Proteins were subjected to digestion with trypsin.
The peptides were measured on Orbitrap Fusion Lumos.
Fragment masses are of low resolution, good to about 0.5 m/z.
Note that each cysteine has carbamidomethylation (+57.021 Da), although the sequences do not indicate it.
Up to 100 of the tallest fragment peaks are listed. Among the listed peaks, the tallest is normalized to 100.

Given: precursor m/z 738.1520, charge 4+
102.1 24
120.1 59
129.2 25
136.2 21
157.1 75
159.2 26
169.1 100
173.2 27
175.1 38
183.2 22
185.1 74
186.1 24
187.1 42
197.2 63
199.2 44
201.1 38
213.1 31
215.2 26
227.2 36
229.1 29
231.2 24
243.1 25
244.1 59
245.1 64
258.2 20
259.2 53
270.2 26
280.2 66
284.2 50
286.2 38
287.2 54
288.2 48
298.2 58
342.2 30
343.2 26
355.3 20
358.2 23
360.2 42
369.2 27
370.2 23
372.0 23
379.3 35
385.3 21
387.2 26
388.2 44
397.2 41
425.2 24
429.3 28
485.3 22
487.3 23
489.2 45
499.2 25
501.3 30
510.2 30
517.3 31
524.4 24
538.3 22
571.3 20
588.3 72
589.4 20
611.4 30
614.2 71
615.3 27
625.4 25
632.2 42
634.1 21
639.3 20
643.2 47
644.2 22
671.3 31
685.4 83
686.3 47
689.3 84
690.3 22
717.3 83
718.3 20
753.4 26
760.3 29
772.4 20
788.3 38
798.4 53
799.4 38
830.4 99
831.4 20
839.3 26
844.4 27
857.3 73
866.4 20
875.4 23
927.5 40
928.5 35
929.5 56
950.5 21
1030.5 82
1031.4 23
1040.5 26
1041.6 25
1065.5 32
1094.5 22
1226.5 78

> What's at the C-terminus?
Residue: lysine (K).

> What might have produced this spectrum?
#1 VGETPVSILAHTLDMTPM(ox)IEIAITRPK | 90%
#2 VGETPVSILAHTLDM(ox)TPMIEIAITRPK | 5%

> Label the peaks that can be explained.
y6 685.4
b14 2+ 717.3
b2 157.1
y2 244.1
y7 798.4
y6 M+1 686.3
y8 927.5
b3 286.2
y4 501.3
b4-H2O 369.2
y9 1040.5
b4 387.2

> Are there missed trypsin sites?
None.

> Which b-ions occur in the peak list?
b2, b3, b4 and b14.